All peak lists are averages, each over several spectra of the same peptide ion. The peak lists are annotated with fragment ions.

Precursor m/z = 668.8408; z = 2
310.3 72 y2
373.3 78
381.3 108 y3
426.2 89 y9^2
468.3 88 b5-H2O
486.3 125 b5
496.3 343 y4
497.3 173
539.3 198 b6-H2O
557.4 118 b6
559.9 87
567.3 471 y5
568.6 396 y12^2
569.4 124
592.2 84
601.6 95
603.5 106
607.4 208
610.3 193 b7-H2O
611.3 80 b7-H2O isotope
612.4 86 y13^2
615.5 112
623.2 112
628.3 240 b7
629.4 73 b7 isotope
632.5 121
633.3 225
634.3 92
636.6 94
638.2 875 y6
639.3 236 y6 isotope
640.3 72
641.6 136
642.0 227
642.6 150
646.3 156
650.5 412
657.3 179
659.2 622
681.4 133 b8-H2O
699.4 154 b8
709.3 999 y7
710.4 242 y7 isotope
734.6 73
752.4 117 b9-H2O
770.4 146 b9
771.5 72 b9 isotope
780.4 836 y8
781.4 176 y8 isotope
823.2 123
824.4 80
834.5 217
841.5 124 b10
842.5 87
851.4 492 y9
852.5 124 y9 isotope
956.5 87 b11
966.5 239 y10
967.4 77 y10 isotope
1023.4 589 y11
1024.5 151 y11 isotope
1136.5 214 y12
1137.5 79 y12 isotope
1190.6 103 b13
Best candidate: LSLGDAAAAADAYK [confident, 99%]
Molecular formula: C58H93N15O21
Theoretical neutral mass: 1335.6670 Da
Share of listed intensity explained: 68%
Taxon: Schizosaccharomyces pombe
Stretches of unproven order: none

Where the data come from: Source organism: Schizosaccharomyces pombe. Fragmentation by CID. Low-resolution MS/MS; allow 0.5 m/z on fragment masses.